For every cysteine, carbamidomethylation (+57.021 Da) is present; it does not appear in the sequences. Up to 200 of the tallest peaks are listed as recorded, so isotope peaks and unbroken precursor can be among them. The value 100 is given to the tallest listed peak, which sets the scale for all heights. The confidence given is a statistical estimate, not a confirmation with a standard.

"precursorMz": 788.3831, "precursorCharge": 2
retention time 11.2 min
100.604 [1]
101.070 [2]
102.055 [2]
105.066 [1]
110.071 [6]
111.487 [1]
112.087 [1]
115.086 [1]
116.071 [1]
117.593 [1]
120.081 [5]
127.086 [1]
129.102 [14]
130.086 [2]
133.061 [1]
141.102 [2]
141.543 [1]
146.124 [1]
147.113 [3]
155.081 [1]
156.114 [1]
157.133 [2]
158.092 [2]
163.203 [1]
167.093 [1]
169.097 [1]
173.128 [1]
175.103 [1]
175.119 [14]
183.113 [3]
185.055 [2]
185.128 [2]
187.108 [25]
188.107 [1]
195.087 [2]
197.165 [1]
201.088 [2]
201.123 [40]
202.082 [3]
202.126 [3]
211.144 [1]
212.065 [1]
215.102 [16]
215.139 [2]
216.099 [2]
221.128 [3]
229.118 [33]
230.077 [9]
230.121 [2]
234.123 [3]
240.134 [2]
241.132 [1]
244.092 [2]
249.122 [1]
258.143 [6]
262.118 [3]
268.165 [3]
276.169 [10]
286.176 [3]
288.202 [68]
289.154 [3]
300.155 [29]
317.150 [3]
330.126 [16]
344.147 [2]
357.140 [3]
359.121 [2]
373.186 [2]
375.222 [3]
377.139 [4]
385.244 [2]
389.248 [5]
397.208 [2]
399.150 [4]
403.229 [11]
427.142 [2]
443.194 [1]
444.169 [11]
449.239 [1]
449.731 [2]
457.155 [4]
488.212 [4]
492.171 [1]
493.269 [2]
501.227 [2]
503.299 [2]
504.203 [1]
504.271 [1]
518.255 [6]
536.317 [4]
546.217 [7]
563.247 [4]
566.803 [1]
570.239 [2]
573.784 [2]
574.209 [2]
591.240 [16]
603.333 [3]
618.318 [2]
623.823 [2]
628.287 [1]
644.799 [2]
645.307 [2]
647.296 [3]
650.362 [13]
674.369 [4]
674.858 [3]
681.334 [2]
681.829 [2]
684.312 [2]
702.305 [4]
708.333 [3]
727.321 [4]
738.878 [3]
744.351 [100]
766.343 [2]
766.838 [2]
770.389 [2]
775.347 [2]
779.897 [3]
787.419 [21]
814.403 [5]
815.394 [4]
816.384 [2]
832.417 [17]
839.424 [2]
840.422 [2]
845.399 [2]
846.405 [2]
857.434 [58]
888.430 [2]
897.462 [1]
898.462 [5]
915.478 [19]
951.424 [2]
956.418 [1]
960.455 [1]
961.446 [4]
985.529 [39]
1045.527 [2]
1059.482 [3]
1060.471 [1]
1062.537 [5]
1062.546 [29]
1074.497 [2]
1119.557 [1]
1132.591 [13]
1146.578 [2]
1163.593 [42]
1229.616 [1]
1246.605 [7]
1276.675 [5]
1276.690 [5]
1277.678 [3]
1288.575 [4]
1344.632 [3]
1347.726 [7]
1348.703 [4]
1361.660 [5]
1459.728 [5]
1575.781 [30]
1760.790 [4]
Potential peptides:
  DVDNFKLPEDDLR (very high, 99%)
Modifications: none
Precursor mass error: -3.8 ppm
Explained intensity: 57%
Backbone bonds with an ion: 11 of 12
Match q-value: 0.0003
Precursor neutral mass: 1574.752 Da
Fragment ions:
- E immonium, 102.055
- R-NH3 immonium, 112.087
- F immonium, 120.081
- y1-NH3, 158.092
- y1, 175.119
- a2, 187.108
- internal-DL-CO, 201.123
- internal-DN-CO, 202.082
- internal-DL-CO M+1, 202.126
- internal-LP, 211.144
- b2, 215.102
- internal-DL, 229.118
- internal-DN, 230.077
- internal-DL M+1, 230.121
- internal-NF-CO, 234.123
- internal-NF, 262.118
- internal-FK, 276.169
- y2, 288.202
- b3, 330.126
- internal-DDL, 344.147
- y3, 403.229
- b4-NH3, 427.142
- b4, 444.169
- internal-PEDD, 457.155
- y8^2, 493.269
- y4-NH3, 501.227
- internal-NFKL, 503.299
- y4, 518.255
- a5, 563.247
- y9^2, 566.803
- internal-PEDDL, 570.239
- b5-NH3, 574.209
- b5, 591.240
- y10^2, 623.823
- y5, 647.296
- y11^2, 681.334
- y11^2 M+1, 681.829
- b6-NH3, 702.305
- y6-NH3, 727.321
- y6, 744.351
- b7-H2O, 814.403
- b7-NH3, 815.394
- b7, 832.417
- y7-H2O, 839.424
- y7-H2O M+1, 840.422
- y7, 857.434
- y8, 985.529
- y9, 1132.591
- y10-NH3, 1229.616
- b11, 1288.575
- y11-NH3, 1344.632
- y11, 1361.660

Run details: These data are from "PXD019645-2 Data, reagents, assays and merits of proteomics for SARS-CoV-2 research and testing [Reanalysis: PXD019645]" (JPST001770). Digestion of the proteins employed trypsin. Measurements were performed with Orbitrap Fusion Lumos as the instrument.